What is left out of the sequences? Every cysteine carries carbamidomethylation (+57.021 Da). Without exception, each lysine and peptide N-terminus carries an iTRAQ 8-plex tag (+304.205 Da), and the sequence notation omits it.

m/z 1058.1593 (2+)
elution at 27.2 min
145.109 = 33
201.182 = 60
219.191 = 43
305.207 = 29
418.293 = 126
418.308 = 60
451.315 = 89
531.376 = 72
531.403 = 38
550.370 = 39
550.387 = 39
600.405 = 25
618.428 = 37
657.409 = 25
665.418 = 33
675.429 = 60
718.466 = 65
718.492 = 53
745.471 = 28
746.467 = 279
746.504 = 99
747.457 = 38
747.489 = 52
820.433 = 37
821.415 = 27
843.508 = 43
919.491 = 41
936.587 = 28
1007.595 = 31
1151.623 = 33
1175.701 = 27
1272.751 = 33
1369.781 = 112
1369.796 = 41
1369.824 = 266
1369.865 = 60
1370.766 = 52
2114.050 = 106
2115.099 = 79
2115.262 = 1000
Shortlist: {"LLSGAPPPAATGLDVK": "confident"}
Modified residues: only the fixed ones; Precursor error: +22.7 ppm; Backbone bonds with an ion: 10 of 15; Neutral mass: 2114.304 Da
Ion assignments: {"418.293": "b1+", "451.315": "y1+", "531.376": "b2+", "550.387": "y2+", "600.405": "b3-H2O+", "657.409": "b4-H2O+", "665.418": "y3+", "675.429": "b4+", "746.467": "b5+", "843.508": "b6+", "1007.595": "y7+", "1175.701": "y9+", "1272.751": "y10+", "1369.796": "y11+", "2115.262": "precursor+"}

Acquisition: Origin (species): Arachis hypogaea. Protein digestion was performed with trypsin. The mass spectrometer was TripleTOF 5600.